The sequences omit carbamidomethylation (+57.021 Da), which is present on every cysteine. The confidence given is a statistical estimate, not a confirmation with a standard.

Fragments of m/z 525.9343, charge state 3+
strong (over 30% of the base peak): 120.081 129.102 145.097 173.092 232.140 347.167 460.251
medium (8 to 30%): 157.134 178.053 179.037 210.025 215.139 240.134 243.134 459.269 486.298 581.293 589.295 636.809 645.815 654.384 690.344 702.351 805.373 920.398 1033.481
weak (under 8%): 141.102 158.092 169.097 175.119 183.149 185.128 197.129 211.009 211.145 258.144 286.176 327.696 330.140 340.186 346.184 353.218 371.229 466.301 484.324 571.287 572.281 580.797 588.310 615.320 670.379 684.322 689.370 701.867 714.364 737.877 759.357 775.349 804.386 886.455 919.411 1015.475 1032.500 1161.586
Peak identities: 232.140 (y2), 460.251 (y4), 589.295 (y5), 175.119 (y1), 571.287 (y5-18), 158.092 (y1-17)
Suggested sequence: REVGSGKWSEEVGR
Assignment confidence: 90%
PTMs: none
Monoisotopic mass: 1574.7801 Da
Mass error: +0.6 ppm
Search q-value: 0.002
From protein: trypsin (EG:9D2.4, O76920)
Observed mass: 1574.781 Da
Residues the ladder does not order: R1-S9, E11-V12
Another precursor seems to contribute: TAIEKLDDTELNGR (3+, m/z 525.61): 173.092 (b2), 286.176 (b3), 346.184 (y3), 459.269 (y4), 588.310 (y5), 804.386 (y7), 886.455 (b8), 919.411 (y8), 1032.500 (y9)

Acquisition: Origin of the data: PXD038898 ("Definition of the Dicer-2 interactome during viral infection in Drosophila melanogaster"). Sample organism: Drosophila melanogaster. Sample conditions: material: whole adult flies; extract: anti-GFP immunoprecipitate. The enzyme used for digestion was trypsin. Mass spectrometer used: Q Exactive.